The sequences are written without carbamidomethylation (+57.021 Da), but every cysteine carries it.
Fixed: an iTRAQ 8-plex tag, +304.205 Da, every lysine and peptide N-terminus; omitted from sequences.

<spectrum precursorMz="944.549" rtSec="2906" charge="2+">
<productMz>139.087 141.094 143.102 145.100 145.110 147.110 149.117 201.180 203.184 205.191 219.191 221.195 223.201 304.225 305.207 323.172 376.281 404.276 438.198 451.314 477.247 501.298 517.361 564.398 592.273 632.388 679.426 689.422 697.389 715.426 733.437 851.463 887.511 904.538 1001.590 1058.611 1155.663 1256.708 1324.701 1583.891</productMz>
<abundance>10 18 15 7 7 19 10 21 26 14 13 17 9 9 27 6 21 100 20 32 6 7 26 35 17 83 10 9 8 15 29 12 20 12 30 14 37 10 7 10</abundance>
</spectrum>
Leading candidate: VLDTPGPPQDLK
Conf.: 0.99
Elemental formula: C71[13C]14H142N20[15N]2O25
Calculated monoisotopic mass: 1887.0927 Da
Explained intensity: 67%
Bond coverage: 10 of 11
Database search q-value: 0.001
Observed mass: 1887.083 Da
Stretches of unproven order: P8-Q9
Fragment assignments: 451.314 (y1); 564.398 (y2); 679.426 (y3); 904.538 (y5); 1001.590 (y6); 501.298 (y6²⁺); 1058.611 (y7); 1155.663 (y8); 1256.708 (y9); 404.276 (b1); 517.361 (b2); 632.388 (b3); 733.437 (b4); 887.511 (b6); 1324.701 (b10); 715.426 (b4-H2O); 376.281 (a1); 323.172 (PPQ internal); 438.198 (PPQD internal); 477.247 (PGPPQ internal); 592.273 (PGPPQD internal)

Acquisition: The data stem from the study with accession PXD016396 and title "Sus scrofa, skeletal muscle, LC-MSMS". This one is from Sus scrofa domesticus. Experimental condition: run type: fraction series; strain: Duroc x Landrace x Large White crossbred; material: longissimus dorsi skeletal muscle; multiplexed diets: control (1.31% lysine), lysine deficiency (0.83% lysine), lysine rescue, pooled reference; fraction: 12. Proteolytic enzyme: trypsin. The instrument was Orbitrap Fusion, and the fragmentation method was HCD.